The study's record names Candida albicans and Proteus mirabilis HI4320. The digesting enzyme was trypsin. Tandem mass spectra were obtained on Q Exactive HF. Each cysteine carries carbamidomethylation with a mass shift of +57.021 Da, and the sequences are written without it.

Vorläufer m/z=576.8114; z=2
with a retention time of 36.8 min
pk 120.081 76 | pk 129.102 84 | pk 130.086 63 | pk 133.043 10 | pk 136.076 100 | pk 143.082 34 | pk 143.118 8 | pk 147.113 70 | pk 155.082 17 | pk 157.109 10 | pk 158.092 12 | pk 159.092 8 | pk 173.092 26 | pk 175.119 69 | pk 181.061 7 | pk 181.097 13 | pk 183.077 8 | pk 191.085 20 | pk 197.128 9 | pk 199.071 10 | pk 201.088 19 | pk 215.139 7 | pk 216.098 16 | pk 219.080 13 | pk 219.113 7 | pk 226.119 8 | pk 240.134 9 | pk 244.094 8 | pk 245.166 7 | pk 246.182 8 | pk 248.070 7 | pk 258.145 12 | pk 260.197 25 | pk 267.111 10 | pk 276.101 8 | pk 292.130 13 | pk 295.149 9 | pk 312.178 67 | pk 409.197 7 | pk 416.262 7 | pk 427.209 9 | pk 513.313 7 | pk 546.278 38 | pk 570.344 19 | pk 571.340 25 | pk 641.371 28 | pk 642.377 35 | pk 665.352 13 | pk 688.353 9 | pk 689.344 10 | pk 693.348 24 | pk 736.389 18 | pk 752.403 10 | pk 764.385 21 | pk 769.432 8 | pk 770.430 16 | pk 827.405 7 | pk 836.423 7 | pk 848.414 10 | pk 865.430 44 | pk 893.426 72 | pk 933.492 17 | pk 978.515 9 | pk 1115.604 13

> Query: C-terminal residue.
Lysine, i.e. K.

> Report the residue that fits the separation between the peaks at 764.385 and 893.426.
The two peaks differ by 129.041; this matches glutamate (E), residue mass 129.043.

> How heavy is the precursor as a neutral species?
From (m/z − 1.00728) × 2 we get 1151.608 Da.

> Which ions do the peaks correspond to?
120.081 = imm(F), 129.102 = y1-H2O, 130.086 = y1-NH3, 147.113 = y1, 260.197 = y2, 546.278 = b4, 665.352 = a5, 693.348 = b5, 736.389 = a6, 764.385 = b6, 865.430 = a7, 893.426 = b7, 978.515 = y8-H2O

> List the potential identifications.
RFQNFAEIK, 99%
Probable co-eluting peptide: SMYQAGPAGIR (2+), giving 175.119 = y1, 219.080 = b2, 416.262 = y4, 513.313 = y5, 641.371 = y7, 769.432 = y8